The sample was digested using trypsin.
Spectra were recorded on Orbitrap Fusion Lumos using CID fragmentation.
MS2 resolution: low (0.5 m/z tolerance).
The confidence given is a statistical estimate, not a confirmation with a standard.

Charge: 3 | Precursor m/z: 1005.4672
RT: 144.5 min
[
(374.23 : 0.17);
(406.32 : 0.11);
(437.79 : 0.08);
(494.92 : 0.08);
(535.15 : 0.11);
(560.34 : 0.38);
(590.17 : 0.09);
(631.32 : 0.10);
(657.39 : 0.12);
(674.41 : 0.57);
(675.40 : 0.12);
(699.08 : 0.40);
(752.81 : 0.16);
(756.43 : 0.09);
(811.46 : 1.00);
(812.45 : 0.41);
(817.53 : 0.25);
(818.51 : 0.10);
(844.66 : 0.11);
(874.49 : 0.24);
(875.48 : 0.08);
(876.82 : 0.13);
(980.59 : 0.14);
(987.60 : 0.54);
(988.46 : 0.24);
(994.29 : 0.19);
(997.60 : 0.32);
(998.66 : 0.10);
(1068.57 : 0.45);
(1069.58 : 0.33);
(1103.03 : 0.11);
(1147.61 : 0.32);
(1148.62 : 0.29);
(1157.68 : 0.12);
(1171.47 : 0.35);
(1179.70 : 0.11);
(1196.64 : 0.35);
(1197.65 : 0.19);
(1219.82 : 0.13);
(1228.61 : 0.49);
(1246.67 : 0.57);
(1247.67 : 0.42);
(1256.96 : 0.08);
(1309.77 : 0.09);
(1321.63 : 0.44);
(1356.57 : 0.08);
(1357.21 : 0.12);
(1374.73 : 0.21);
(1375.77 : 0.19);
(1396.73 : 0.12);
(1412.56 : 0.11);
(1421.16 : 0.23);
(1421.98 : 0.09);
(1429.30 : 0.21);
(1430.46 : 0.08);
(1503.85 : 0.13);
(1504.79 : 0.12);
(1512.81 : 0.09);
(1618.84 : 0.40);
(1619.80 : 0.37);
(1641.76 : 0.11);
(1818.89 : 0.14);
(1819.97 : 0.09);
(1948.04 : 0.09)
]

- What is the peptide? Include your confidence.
  [+229.1629]-GPC[+57.0215]SWGLC[+57.0215]VQEDSLQAWHNGEAQR
Confidence: near certain, 99%

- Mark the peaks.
  811.46 (y_7+); 1246.67 (b_9+); 674.41 (y_6+); 987.60 (b_7+); 1068.57 (y_9+); 1247.67 (b_9+ 13C); 812.45 (y_7+ 13C); 699.08 (y_12++); 1618.84 (b_12+); 560.34 (y_5+); 1619.80 (b_12+ 13C); 1196.64 (y_10+); 1171.47 (b_18++); 1069.58 (y_9+ 13C); 1147.61 (b_8+); 997.60 (y_8+); 1148.62 (b_8+ 13C); 817.53 (b_5+); 874.49 (b_6+); 988.46 (b_7+ 13C); 1374.73 (b_10+); 1375.77 (b_10+ 13C); 1197.65 (y_10+ 13C); 374.23 (y_3+); 1818.89 (b_14+); 980.59 (y_8-NH3+); 1503.85 (b_11+); 1504.79 (b_11+ 13C); 675.40 (y_6+ 13C); 1396.73 (y_12+); 657.39 (y_6-NH3+); 1179.70 (y_10-NH3+); 406.32 (y_7++); 844.66 (b_13-H2O++); 998.66 (y_8+ 13C); 631.32 (b_4+); 818.51 (b_5+ 13C); 1819.97 (b_14+ 13C); 756.43 (y_13++); 1309.77 (y_11+); 437.79 (b_6++); 1256.96 (b_20++); 875.48 (b_6+ 13C)